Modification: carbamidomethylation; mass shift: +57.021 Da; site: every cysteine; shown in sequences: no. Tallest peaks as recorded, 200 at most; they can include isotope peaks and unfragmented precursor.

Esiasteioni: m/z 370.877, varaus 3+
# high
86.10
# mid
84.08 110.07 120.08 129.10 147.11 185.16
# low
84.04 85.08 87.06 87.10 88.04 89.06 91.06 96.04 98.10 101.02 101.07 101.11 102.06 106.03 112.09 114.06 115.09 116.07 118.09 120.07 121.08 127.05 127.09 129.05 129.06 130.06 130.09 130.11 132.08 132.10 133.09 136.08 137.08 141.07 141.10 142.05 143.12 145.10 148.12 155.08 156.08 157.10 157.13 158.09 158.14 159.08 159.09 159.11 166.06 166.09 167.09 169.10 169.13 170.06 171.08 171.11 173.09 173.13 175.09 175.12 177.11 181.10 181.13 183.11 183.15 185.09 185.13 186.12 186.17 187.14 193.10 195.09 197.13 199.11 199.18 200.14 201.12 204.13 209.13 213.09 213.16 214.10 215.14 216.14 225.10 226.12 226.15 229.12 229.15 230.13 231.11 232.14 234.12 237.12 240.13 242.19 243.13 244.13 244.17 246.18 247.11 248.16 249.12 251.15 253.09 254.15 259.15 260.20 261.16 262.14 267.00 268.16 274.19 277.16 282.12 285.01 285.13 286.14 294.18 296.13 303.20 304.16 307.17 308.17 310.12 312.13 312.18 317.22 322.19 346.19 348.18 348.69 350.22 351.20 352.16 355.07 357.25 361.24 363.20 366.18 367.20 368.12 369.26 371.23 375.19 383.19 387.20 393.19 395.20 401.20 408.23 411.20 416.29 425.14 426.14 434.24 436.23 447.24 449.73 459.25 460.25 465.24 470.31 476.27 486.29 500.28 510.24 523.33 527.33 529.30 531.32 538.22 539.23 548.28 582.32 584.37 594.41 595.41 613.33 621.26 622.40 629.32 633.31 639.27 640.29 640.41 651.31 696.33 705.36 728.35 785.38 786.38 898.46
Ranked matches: {"VILGDHDITK": "confident, 99%"}
Elemental formula: C49H83N13O16
Theoretical neutral mass: 1109.6081 Da
Matched intensity: 55%
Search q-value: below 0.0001
Protein: pancreatic elastase (cela1.4, Q4QRH5)
Precursor neutral mass: 1109.609 Da
Residues whose order the peaks leave open: V1-I2
Explained peaks: 147.11 (y1), 248.16 (y2), 361.24 (y3), 476.27 (y4), 613.33 (y5), 307.17 (y5++), 728.35 (y6), 785.38 (y7), 393.19 (y7++), 898.46 (y8), 449.73 (y8++), 213.16 (b2), 129.10 (y1-H2O), 130.09 (y1-NH3), 116.07 (y2-NH3++), 459.25 (y4-NH3), 230.13 (y4-NH3++), 185.16 (a2), 143.12 (int. LG-CO), 171.11 (int. LG), 187.14 (int. IT-CO), 197.13 (int. IT-H2O), 201.12 (int. DI-CO), 215.14 (int. IT), 225.10 (int. DH-CO), 229.12 (int. DI), 253.09 (int. DH), 286.14 (int. LGD), 310.12 (int. GDH), 366.18 (int. HDI), 368.12 (int. DHD), 425.14 (int. GDHD), 84.08 (immonium K-NH3), 86.10 (immonium L/I), 88.04 (immonium D), 101.11 (immonium K), 110.07 (immonium H), 85.08 (immonium K-NH3 isotope), 87.10 (immonium L/I isotope), 130.11 (y1-H2O isotope), 148.12 (y1 isotope), 186.17 (a2 isotope), 216.14 (int. IT isotope), 426.14 (int. GDHD isotope), 460.25 (y4-NH3 isotope), 786.38 (y7 isotope)

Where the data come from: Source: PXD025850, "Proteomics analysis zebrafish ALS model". The biological material was derived from Danio rerio. Larvae lysed, TCA/acetone precipitation, urea, DTT reduction, iodoacetamide alkylation, trypsin digestion, C18 ZipTip cleanup; Easy-nLC II nanoLC on C18 column coupled to Q Exactive, data-dependent top17, 140 min gradient. The proteins were cleaved with trypsin. Acquisition was done on Q Exactive.